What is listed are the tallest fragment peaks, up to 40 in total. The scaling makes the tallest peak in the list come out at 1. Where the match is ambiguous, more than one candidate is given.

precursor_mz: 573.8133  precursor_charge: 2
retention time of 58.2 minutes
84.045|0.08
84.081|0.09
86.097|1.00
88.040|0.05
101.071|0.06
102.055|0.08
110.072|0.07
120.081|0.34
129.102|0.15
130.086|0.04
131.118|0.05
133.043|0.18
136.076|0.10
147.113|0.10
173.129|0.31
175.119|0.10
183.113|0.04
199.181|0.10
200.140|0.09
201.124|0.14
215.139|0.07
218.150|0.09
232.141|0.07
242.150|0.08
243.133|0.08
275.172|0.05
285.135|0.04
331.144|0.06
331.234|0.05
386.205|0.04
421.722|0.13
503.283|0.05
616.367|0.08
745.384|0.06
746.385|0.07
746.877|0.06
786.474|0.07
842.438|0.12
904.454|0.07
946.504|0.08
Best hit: SLC[Carbamidomethyl]GILVEQK
Match probability: 0.99
Modifications: carbamidomethylation on C3
Molecular formula: C49H87N13O16S
Monoisotopic mass: 1145.6114 Da
Precursor error: +0.5 ppm
Backbone bonds with an ion: 6 of 9
Source protein: Multidrug MFS transporter (GL50803_008444, A0A644F7K5)
Position in protein: 253-262
Species: Giardia intestinalis
Neutral mass: 1145.612 Da
Cleavage: one end was not made by the enzyme
Ions assigned:
* 84.045 = immonium E-18
* 84.081 = immonium K-17
* 86.097 = immonium L/I
* 101.071 = immonium Q
* 102.055 = immonium E
* 129.102 = y1-18
* 130.086 = y1-17
* 133.043 = immonium C(cam)
* 147.113 = y1
* 173.129 = a2
* 183.113 = b2-18
* 201.124 = b2
* 275.172 = y2
* 331.144 = LC[Carbamidomethyl]G internal
* 386.205 = y3-18
* 503.283 = y4
* 616.367 = y5
* 786.474 = y7
* 946.504 = y8

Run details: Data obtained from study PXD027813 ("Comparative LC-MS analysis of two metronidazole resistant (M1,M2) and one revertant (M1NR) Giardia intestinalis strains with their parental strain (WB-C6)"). organism=Giardia lamblia ATCC 50803. Experimental condition: material: trophozoite cells; medium: TYI-S-33; strain: WB-C6; genotype: parental, metronidazole sensitive. The protease used was trypsin. Spectra from Q Exactive Plus, fragmentation method HCD.